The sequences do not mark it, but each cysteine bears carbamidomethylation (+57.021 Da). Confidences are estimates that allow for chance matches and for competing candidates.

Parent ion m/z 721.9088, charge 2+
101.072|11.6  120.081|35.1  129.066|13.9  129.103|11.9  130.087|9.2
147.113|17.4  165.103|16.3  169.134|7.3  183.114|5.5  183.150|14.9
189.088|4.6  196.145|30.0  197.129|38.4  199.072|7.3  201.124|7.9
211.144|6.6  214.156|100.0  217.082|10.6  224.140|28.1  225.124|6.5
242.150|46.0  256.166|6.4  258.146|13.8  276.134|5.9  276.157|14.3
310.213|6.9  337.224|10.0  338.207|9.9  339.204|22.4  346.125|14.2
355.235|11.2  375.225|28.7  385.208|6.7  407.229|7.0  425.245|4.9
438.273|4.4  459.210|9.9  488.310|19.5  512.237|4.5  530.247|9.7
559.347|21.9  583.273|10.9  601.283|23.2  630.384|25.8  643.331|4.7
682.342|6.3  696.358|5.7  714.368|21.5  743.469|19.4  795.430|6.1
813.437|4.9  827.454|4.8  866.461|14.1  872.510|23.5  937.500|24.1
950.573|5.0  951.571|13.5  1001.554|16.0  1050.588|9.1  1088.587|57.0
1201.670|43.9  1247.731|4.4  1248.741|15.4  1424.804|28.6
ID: QIISEELAAIVEK (99%)
PTMs: none | Theoretical neutral mass: 1441.8028 Da | Precursor error: +0.2 ppm | Explained intensity: 66% | Bonds covered: 11 of 12 | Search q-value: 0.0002 | Source protein: DNA gyrase subunit A (gyrA2, A0ABY3Z2N0) | Order taken from the database: Q1-I2
Assigned peaks:
101.072: a1+
129.103: y1-H2O+
130.087: y1-NH3+
147.113: y1+
183.114: internal-IS-H2O
189.088: internal-SE-CO
199.072: internal-SE-H2O
201.124: internal-IS
214.156: a2+
217.082: internal-SE
224.140: b2-H2O+
225.124: b2-NH3+
242.150: b2+
256.166: internal-LAA
258.146: y2-H2O+
276.157: y2+
337.224: b3-H2O+
338.207: b3-NH3+
346.125: internal-SEE
355.235: b3+
375.225: y3+
385.208: internal-ELAA
425.245: b4-NH3+
459.210: internal-ISEE
488.310: y4+
559.347: y5+
630.384: y6+
682.342: b6-H2O+
743.469: y7+
795.430: b7-H2O+
813.437: b7+
866.461: b8-H2O+
872.510: y8+
937.500: b9-H2O+
1001.554: y9+
1050.588: b10-H2O+
1088.587: y10+
1201.670: y11+

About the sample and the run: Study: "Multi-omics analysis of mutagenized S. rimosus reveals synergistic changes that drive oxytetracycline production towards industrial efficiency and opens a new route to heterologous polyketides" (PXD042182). The sample was prepared from Streptomyces rimosus subsp. rimosus. Conditions of this sample: material: cells. Proteolysis was carried out with trypsin. Analysis was carried out on Q Exactive HF. Charge deconvolution was applied to those fragments whose charge was readable.